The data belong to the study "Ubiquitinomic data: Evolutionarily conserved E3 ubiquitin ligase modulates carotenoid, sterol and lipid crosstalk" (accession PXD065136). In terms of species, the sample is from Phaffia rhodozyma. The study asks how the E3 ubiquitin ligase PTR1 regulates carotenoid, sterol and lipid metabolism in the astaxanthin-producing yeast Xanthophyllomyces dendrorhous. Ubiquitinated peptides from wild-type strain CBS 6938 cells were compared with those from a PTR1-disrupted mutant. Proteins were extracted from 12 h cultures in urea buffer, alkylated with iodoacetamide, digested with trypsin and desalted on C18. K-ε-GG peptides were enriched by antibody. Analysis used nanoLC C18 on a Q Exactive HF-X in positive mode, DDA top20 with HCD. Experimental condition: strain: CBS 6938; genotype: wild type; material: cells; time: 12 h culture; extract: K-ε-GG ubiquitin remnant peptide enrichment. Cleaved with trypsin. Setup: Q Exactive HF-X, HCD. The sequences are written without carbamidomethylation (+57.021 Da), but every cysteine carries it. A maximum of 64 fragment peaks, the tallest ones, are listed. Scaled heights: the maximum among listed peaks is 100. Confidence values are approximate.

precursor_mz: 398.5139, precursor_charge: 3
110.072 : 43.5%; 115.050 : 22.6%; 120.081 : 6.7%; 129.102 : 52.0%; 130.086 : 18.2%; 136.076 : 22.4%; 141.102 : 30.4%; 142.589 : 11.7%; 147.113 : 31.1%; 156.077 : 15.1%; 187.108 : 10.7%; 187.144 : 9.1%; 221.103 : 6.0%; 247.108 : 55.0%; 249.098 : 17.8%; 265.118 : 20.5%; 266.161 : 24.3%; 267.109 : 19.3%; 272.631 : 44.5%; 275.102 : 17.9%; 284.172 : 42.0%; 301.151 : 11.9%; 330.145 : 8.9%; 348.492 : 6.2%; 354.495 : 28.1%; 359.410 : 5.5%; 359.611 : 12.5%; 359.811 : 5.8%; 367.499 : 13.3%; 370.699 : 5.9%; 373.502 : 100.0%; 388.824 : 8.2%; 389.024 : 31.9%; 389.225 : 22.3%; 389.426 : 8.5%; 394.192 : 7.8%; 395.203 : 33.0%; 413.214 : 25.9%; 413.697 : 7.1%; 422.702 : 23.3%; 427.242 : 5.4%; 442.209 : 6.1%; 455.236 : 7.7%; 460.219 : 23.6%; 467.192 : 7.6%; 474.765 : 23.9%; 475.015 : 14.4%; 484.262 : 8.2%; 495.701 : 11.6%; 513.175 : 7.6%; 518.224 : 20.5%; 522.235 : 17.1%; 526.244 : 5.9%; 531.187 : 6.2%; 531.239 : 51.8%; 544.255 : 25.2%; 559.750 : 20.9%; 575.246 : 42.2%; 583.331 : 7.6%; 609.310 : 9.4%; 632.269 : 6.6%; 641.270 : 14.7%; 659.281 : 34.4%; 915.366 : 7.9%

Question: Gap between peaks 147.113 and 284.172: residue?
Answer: Difference 137.059, in line with histidine (H) (residue mass 137.059).

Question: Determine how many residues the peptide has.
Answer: The peptide has 8 residues.

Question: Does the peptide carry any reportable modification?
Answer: Modified: yes (a diglycine remnant of ubiquitin on K3).

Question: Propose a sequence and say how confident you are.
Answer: EYK[GG]DMEHK
Match confidence: 0.99
Other contenders: n/a

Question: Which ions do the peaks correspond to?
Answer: 147.113 (y1) | 284.172 (y2) | 142.589 (y2(2+)) | 413.214 (y3) | 544.255 (y4) | 272.631 (y4(2+)) | 659.281 (y5) | 330.145 (y5(2+)) | 129.102 (y1-H2O) | 130.086 (y1-NH3) | 266.161 (y2-H2O) | 395.203 (y3-H2O) | 526.244 (y4-H2O) | 641.270 (y5-H2O) | 442.209 (y6-H2O(2+)) | 275.102 (b2-H2O) | 518.224 (b3-NH3) | 632.269 (b4-H2O) | 265.118 (a2) | 513.175 (internal-DMEH) | 110.072 (imm(H)) | 136.076 (imm(Y))

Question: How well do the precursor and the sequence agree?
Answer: Calculated m/z 398.5134 implies an error of +1.3 ppm.